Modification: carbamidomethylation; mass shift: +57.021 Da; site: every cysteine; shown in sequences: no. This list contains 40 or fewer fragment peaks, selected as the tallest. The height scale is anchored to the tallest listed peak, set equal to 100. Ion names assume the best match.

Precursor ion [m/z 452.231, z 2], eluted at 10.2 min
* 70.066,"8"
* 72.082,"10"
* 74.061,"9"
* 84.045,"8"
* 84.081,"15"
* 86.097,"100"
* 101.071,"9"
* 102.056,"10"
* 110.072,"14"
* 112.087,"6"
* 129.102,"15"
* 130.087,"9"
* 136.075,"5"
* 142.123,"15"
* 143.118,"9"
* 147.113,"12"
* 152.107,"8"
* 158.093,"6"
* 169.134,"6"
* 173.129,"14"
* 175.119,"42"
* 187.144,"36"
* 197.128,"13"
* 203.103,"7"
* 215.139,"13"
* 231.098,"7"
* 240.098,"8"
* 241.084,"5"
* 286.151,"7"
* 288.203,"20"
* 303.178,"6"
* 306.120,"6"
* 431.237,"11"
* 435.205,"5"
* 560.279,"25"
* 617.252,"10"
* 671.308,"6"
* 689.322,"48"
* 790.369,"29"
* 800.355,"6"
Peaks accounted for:
175.119  y1 +R
303.178  y2 +Q
431.237  y3 +Q
560.279  y4 +E
689.322  y5 +E
790.369  y6 +T
215.139  b2 +LT
158.093  y1-NH3
286.151  y2-NH3
671.308  y5-H2O
197.128  b2-H2O
187.144  a2
203.103  internal TE-CO
231.098  internal TE
74.061  Imm-T
84.045  Imm-E-H2O
86.097  Imm-L/I
101.071  Imm-Q
102.056  Imm-E
112.087  Imm-R-NH3
Suggested sequence: LTEEQQR
How sure: confident, 99%
PTMs: none
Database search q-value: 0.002
Protein match: EF-hand domain-containing protein (CELE_T04F3.4, Q22159)
Taxon: Caenorhabditis elegans
Precursor neutral mass: 902.447 Da

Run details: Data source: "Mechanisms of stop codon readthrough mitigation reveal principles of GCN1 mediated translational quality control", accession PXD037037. Species in the dataset: Caenorhabditis elegans and Homo sapiens. Proteins were cut into peptides with trypsin. Fragmentation by HCD; spectra measured on Q Exactive HF.